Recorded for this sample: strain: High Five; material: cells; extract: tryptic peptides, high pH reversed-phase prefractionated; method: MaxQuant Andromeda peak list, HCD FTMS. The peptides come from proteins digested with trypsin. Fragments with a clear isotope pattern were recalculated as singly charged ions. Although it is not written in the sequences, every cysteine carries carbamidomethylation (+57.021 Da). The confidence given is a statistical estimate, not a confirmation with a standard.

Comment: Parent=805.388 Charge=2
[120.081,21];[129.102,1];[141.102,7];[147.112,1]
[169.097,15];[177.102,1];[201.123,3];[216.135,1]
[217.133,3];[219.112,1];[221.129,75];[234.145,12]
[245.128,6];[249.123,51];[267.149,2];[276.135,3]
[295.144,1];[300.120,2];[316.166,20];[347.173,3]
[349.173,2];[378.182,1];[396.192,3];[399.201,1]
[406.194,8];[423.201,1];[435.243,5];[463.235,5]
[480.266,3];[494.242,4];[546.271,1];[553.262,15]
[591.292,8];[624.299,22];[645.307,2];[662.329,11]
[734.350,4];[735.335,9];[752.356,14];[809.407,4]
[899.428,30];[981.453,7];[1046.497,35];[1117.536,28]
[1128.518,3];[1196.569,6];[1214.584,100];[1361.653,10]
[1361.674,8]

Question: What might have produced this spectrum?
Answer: TFFPAFFQAFGDSK [0.99]

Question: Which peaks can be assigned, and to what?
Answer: 120.081 [immonium F] | 129.102 [y1-18] | 141.102 [int. PA-28] | 147.112 [y1] | 169.097 [int. PA] | 216.135 [y2-18] | 217.133 [int. FP-28] | 219.112 [int. AF] | 221.129 [a2] | 234.145 [y2] | 245.128 [int. FP] | 249.123 [b2] | 267.149 [int. FF-28] | 276.135 [int. FQ] | 295.144 [int. FF] | 316.166 [int. FPA] | 347.173 [int. FQA] | 349.173 [y3] | 378.182 [b3-18] | 396.192 [b3] | 406.194 [y4] | 423.201 [int. FFQ] | 463.235 [int. FFPA] | 494.242 [int. AFFQ] | 546.271 [b5-18] | 553.262 [y5] | 591.292 [int. PAFFQ] | 624.299 [y6] | 662.329 [int. PAFFQA] | 734.350 [y7-18] | 735.335 [y7-17] | 752.356 [y7] | 899.428 [y8] | 1046.497 [y9] | 1117.536 [y10] | 1196.569 [y11-18] | 1214.584 [y11] | 1361.653 [y12]

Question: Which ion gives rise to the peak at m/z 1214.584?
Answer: m/z 1214.584 is labelled y11, which refers to the last 11 residues (PAFFQAFGDSK), charge 1+.

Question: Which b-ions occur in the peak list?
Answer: b2 and b3.